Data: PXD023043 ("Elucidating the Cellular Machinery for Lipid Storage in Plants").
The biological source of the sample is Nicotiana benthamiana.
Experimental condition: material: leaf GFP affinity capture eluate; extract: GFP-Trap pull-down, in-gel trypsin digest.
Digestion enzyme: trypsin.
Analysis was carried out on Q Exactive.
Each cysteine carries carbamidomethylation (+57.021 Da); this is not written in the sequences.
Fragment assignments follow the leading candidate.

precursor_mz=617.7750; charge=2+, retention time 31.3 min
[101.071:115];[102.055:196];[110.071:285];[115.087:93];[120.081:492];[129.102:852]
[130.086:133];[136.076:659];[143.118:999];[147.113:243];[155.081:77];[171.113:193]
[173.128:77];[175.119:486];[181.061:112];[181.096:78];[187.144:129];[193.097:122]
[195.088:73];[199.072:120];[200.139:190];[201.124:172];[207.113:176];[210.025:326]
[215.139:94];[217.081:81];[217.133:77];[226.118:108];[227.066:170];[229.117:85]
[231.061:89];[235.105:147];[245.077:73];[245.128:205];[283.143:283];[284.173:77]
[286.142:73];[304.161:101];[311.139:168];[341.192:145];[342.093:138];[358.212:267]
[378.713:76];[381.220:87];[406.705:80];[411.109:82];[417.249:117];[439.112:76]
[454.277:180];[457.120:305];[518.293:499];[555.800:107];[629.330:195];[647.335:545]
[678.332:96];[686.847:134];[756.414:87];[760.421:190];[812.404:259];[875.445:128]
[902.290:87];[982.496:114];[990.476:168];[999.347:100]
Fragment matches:
mz,ion
175.119,y1 +R
304.161,y2 +E
417.249,y3 +L
518.293,y4 +T
647.335,y5 +E
760.421,y6 +L
875.445,y7 +D
990.476,y8 +D
245.077,b2 +ED
629.330,y5-H2O
227.066,b2-H2O
342.093,b3-H2O
457.120,b4-H2O
102.055,a1
217.081,a2
Top hit: EDDDLETLER (0.99)
Modifications: none
Elemental formula: C49H79N13O24
Monoisotopic mass: 1233.5361 Da
Precursor mass error: -0.5 ppm
Intensity explained: 27%
Backbone bonds with an ion: 8 of 9
Neutral mass: 1233.535 Da